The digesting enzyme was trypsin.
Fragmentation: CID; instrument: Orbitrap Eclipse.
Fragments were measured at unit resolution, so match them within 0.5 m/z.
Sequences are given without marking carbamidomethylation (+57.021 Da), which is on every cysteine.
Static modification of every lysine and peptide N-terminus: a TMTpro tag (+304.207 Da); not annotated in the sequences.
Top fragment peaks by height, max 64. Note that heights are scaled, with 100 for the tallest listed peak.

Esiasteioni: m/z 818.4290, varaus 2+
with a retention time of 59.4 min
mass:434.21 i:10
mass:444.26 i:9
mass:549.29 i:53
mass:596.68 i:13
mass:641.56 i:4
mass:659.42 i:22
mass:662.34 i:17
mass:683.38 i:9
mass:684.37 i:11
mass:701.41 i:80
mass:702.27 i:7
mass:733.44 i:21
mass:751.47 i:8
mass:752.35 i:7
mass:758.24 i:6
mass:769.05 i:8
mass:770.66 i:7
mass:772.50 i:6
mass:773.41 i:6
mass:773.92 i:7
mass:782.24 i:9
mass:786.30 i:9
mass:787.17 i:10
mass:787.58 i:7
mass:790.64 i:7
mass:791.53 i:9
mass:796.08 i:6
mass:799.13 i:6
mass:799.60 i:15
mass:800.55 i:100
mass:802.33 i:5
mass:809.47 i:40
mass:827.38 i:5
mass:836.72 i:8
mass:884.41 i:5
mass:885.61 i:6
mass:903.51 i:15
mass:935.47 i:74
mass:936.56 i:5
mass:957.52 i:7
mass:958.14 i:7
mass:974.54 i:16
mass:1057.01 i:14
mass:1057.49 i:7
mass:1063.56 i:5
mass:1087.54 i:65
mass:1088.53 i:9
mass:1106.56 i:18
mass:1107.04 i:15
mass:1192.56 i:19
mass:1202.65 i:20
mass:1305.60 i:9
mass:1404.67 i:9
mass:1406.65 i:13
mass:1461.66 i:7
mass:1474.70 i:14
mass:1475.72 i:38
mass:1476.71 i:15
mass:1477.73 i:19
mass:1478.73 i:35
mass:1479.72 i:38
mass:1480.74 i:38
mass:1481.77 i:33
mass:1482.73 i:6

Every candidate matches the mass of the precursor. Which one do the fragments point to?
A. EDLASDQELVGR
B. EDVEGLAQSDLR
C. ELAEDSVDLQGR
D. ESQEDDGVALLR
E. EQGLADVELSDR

A
Matched b and y ions: 16 for A, 6 for B, 5 for C, 3 for D and 3 for E.

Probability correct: 99%
Fragment ions:
434.21  b1
444.26  y4
549.29  b2
662.34  b3
683.38  y6-H2O
684.37  y6-NH3
701.41  y6
702.27  y6 iso1
733.44  b4
802.33  b5-H2O
809.47  p-H2O²⁺
903.51  y8
935.47  b6
936.56  b6 iso1
957.52  y9-NH3
974.54  y9
1063.56  b7
1087.54  y10
1088.53  y10 iso1
1192.56  b8
1202.65  y11
1305.60  b9
1404.67  b10
1461.66  b11